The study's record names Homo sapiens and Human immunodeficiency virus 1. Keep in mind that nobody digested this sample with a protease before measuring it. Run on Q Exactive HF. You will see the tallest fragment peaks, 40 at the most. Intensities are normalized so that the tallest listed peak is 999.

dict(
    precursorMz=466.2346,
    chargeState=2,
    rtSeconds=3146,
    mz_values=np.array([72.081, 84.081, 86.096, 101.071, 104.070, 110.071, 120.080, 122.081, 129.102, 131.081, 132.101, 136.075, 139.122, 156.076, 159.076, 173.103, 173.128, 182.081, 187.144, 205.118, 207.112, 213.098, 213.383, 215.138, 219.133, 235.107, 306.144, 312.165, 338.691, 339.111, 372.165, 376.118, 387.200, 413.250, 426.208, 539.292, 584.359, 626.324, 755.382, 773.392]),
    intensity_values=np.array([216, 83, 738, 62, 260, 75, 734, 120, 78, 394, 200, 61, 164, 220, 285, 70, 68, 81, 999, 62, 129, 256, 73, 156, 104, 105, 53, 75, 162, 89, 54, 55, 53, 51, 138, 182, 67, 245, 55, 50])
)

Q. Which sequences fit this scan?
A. SAFSINVGH - 0.99

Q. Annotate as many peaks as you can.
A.
72.081,V immonium
86.096,L/I immonium
110.071,H immonium
120.080,F immonium
131.081,a2
156.076,y1
159.076,b2
207.112,int(FS-CO)
213.098,y2
235.107,int(FS)
306.144,b3
312.165,y3
387.200,y7(2+)
426.208,y4
539.292,y5
626.324,y6
755.382,y7-H2O
773.392,y7

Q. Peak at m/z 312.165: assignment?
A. At m/z 312.165 the ion is y3, which denotes the last 3 residues (VGH), charge 1+.